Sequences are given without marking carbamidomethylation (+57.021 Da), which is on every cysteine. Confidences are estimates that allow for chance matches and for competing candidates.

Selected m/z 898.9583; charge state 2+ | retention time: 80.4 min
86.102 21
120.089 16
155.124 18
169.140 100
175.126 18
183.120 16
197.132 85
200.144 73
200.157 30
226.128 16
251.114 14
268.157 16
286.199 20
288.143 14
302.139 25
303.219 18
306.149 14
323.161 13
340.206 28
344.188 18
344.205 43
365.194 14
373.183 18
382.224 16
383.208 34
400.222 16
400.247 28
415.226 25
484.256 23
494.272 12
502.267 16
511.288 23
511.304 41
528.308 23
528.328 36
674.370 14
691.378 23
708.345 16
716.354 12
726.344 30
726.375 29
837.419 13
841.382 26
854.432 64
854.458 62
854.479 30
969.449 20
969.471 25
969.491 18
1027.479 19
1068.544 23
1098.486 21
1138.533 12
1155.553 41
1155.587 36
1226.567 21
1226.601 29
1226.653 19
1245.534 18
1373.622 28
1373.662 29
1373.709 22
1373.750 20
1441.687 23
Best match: NIPVFASVDYYPQRK - 99%
Modified residues: none
Chemical formula: C84H125N21O23
Calculated monoisotopic mass: 1795.9257 Da
Precursor mass error: -13.2 ppm
Assigned peaks:
a2 200.144
int. SVD 302.139
y2 303.219
int. FAS 306.149
int. PQR 382.224
int. PVFA 415.226
int. PVFAS 502.267
y4-17 511.304
y4 528.328
y5-17 674.370
y5 691.378
y6-17 837.419
y6 854.458
y7 969.471
y8 1068.544
y9-17 1138.533
y9 1155.587
y10 1226.601
y11 1373.662

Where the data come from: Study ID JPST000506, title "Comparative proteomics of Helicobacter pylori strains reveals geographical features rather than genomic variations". Sample conditions: organism: Helicobacter pylori. Protein cleavage by trypsin.